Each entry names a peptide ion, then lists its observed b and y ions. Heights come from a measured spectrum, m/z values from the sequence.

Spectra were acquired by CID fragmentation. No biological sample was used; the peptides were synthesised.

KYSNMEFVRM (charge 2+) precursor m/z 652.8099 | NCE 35
292.166 9 b2
306.159 11 y2
341.173 1 y5(2+)
377.165 1 b6(2+)
379.198 3 b3
405.228 8 y3
463.715 1 y7(2+)
493.241 2 b4
500.234 1 b8(2+)
507.231 1 y8(2+)
552.296 31 y4
578.284 22 b9(2+)
588.762 6 y9(2+)
624.281 7 b5
681.339 35 y5
753.324 9 b6
812.379 23 y6
900.392 4 b7
926.422 22 y7
999.460 10 b8
1013.454 100 y8
1155.562 1 b9
1176.518 90 y9

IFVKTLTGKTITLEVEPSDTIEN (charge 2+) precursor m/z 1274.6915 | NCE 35
476.235 1 y4
488.323 1 b4
589.371 2 b5
591.262 1 y5
601.879 1 b11(2+)
652.403 1 b12(2+)
678.294 1 y6
702.455 5 b6
773.466 2 b14(2+)
775.347 58 y7
803.503 8 b7
823.000 2 b15(2+)
860.524 4 b8
873.444 1 y16(2+)
887.522 9 b16(2+)
904.389 17 y8
923.968 2 y17(2+)
936.048 4 b17(2+)
979.564 1 b18(2+)
980.510 1 y18(2+)
988.619 13 b9
1003.458 9 y9
1031.034 1 y19(2+)
1037.078 19 b19(2+)
1087.601 6 b20(2+)
1089.667 6 b10
1095.081 5 y20(2+)
1132.500 17 y10
1144.143 16 b21(2+)
1144.615 16 y21(2+)
1202.751 30 b11
1208.665 18 b22(2+)
1245.584 7 y11
1303.798 14 b12
1346.632 8 y12
1416.882 55 b13
1545.925 28 b14
1560.764 3 y14
1644.994 55 b15
1688.859 3 y15
1745.880 9 y16
1774.036 100 b16
1846.928 6 y17
1871.089 1 b17
1958.121 1 b18
1960.012 2 y18

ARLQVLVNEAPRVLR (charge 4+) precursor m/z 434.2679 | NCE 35
171.118 1 b3(2+)
175.119 1 y1
214.147 1 y5(3+)
228.146 1 b2
235.148 2 b4(2+)
272.190 1 y4(2+)
280.840 1 y7(3+)
284.682 10 b5(2+)
288.203 1 y2
318.854 5 y8(3+)
320.716 1 y5(2+)
341.224 38 b6(2+)
341.230 38 b3
351.877 16 y9(3+)
356.235 3 y6(2+)
387.271 1 y3
389.572 23 y10(3+)
390.758 32 b7(2+)
420.756 5 y7(2+)
422.594 5 y11(3+)
447.780 1 b8(2+)
449.933 1 b12(3+)
465.281 1 y12(3+)
469.288 9 b4
477.778 60 y8(2+)
502.975 1 y13(3+)
512.301 2 b9(2+)
527.312 100 y9(2+)
543.373 1 y4
568.357 29 b5
583.854 23 y10(2+)
596.346 1 b11(2+)
633.388 3 y11(2+)
640.425 1 y5
681.441 9 b6
697.417 1 y12(2+)
711.462 1 y6
723.931 1 b13(2+)
780.473 1 b14(2+)
780.509 1 b7
894.552 1 b8
1053.616 1 y9

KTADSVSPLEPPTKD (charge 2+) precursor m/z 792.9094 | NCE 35
230.150 1 b2
262.140 1 y2
301.187 1 b3
345.177 1 b7(2+)
363.187 1 y3
400.213 1 y7(2+)
416.214 7 b4
448.740 1 y8(2+)
450.245 1 b9(2+)
460.240 3 y4
492.256 1 y9(2+)
503.246 1 b5
541.790 1 y10(2+)
557.293 100 y5
563.293 1 b11(2+)
585.306 1 y11(2+)
602.314 8 b6
662.343 1 b13(2+)
678.338 1 y13(2+)
686.336 2 y6
689.346 10 b7
726.391 2 b14(2+)
728.862 1 y14(2+)
786.399 1 b8
799.420 1 y7
896.472 16 y8
899.483 5 b9
983.504 20 y9
1028.526 90 b10
1082.573 4 y10
1125.579 2 b11
1169.605 14 y11
1222.631 1 b12
1284.632 2 y12
1323.679 3 b13
1355.669 5 y13
1456.717 6 y14

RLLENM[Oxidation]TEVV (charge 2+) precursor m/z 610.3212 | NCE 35
217.155 5 y2
270.192 1 b2
313.685 1 b5(2+)
346.197 1 y3
383.277 1 b3
437.726 1 b7(2+)
447.245 1 y4
502.247 16 b8(2+)
512.319 2 b4
551.782 100 b9(2+)
594.280 1 y5
626.362 1 b5
708.323 1 y6
773.397 2 b6
837.366 1 y7
874.445 2 b7
950.450 1 y8
1003.488 21 b8
1102.556 3 b9

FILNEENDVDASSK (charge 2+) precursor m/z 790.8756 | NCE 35
234.145 3 y2
261.160 14 b2
321.177 14 y3
374.244 11 b3
392.214 15 y4
418.193 1 y8(2+)
488.287 7 b4
507.241 39 y5
547.236 1 y10(2+)
604.257 6 y11(2+)
606.309 15 y6
617.329 18 b5
660.799 100 y12(2+)
717.341 5 y13(2+)
721.336 17 y7
746.372 9 b6
835.379 40 y8
860.415 3 b7
964.422 65 y9
975.442 9 b8
1074.510 12 b9
1093.464 39 y10
1189.537 14 b10
1207.507 72 y11
1260.574 10 b11
1320.591 48 y12
1347.606 6 b12
1433.675 1 y13
1434.638 3 b13

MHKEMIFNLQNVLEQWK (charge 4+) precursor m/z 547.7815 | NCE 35
176.086 1 b4(3+)
199.104 1 b3(2+)
269.107 1 b2
295.650 1 y4(2+)
306.484 1 b7(3+)
329.146 1 b5(2+)
333.192 1 y2
344.498 1 b8(3+)
352.192 9 y5(2+)
382.193 1 b9(3+)
385.688 1 b6(2+)
397.202 1 b3
401.727 2 y6(2+)
424.879 10 b10(3+)
458.748 5 y7(2+)
459.222 3 b7(2+)
461.251 5 y3
462.893 45 b11(3+)
495.916 78 b12(3+)
516.244 5 b8(2+)
522.777 2 y8(2+)
526.244 3 b4
533.611 9 b13(3+)
572.786 7 b9(2+)
579.319 1 y9(2+)
590.293 29 y4
619.311 2 b15(3+)
636.815 16 b10(2+)
640.673 1 y15(3+)
657.285 1 b5
681.338 3 b16(3+)
686.359 2 y16(3+)
693.836 100 b11(2+)
703.377 92 y5
743.371 42 b12(2+)
766.417 1 y12(2+)
770.369 1 b6
799.913 4 b13(2+)
802.446 3 y6
831.937 1 y13(2+)
864.434 1 b14(2+)
896.459 1 y14(2+)
916.489 5 y7
917.437 4 b7
928.463 2 b15(2+)
960.506 1 y15(2+)
1031.480 1 b8
1044.547 1 y8
1144.564 1 b9
1272.623 1 b10

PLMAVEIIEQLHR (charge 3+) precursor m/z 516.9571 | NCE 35
175.119 5 y1
211.144 14 b2
213.135 1 y3(2+)
277.164 1 y4(2+)
312.178 11 y2
342.185 6 b3
398.227 7 y6(2+)
413.222 4 b4
425.262 7 y3
454.769 5 y7(2+)
512.290 1 b5
553.320 9 y4
568.825 7 y9(2+)
604.343 20 y10(2+)
641.333 12 b6
669.864 100 y11(2+)
682.363 19 y5
687.876 7 b12(2+)
726.406 38 y12(2+)
754.417 12 b7
795.447 7 y6
867.501 3 b8
908.531 2 y7
996.543 1 b9
1037.574 1 y8
1124.602 2 b10
1136.642 1 y9
1207.679 1 y10
1237.686 1 b11

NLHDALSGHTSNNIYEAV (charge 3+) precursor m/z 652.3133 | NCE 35
189.123 2 y2
228.134 2 b2
276.132 1 b5(2+)
318.166 3 y3
332.674 1 b6(2+)
365.193 1 b3
376.190 1 b7(2+)
473.230 1 b9(2+)
480.220 1 b4
481.229 7 y4
551.257 1 b5
567.270 1 b11(2+)
574.273 2 y10(2+)
594.313 2 y5
602.783 2 y11(2+)
624.292 15 b12(2+)
646.299 1 y12(2+)
664.341 1 b6
681.313 5 b13(2+)
708.356 1 y6
737.855 56 b14(2+)
738.360 56 y14(2+)
795.873 1 y15(2+)
808.395 1 b8
819.387 25 b15(2+)
864.403 1 y16(2+)
883.908 100 b16(2+)
919.427 71 b17(2+)
945.454 1 b9
1010.479 1 y9
1046.501 1 b10
1204.559 1 y11
1474.703 1 b14

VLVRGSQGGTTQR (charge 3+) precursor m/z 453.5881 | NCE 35
152.092 1 y2(2+)
175.119 1 y1
202.616 1 y3(2+)
213.160 31 b2
234.668 1 b4(2+)
253.140 1 y4(2+)
263.179 1 b5(2+)
281.651 1 y5(2+)
303.178 2 y2
306.695 1 b6(2+)
310.162 2 y6(2+)
312.228 2 b3
370.724 14 b7(2+)
374.191 1 y7(2+)
399.235 6 b8(2+)
404.225 7 y3
427.746 3 b9(2+)
446.218 1 y9(2+)
468.329 2 b4
478.270 4 b10(2+)
505.273 6 y4
524.268 9 y10(2+)
525.351 1 b5
562.294 6 y5
573.802 100 y11(2+)
592.823 1 b12(2+)
612.383 3 b6
619.316 17 y6
630.344 22 y12(2+)
740.441 5 b7
747.374 1 y7
797.463 2 b8
854.484 1 b9
891.428 1 y9
955.532 1 b10

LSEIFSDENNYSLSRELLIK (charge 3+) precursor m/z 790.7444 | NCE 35
260.197 1 y2
308.207 1 y5(2+)
330.166 8 b3
373.281 1 y3
386.258 1 y6(2+)
429.774 1 y7(2+)
443.250 7 b4
486.316 1 y8(2+)
486.365 1 y4
529.832 2 y9(2+)
590.318 6 b5
611.364 1 y10(2+)
615.408 1 y5
668.385 2 y11(2+)
677.350 1 b6
725.407 8 y12(2+)
771.509 1 y6
792.377 1 b7
847.441 14 y14(2+)
858.541 1 y7
878.413 1 b15(2+)
890.957 100 y15(2+)
921.420 1 b8
942.934 1 b16(2+)
964.492 82 y16(2+)
971.625 1 y8
999.476 1 b17(2+)
1021.034 54 y17(2+)
1035.463 1 b9
1056.018 1 b18(2+)
1058.657 1 y9
1085.555 42 y18(2+)
1112.560 1 b19(2+)
1129.071 18 y19(2+)
1149.506 1 b10
1221.720 1 y10
1312.569 1 b11
1335.763 1 y11
1399.601 1 b12
1449.806 1 y12
1512.685 1 b13
1578.849 1 y13
1599.717 1 b14
1693.875 1 y14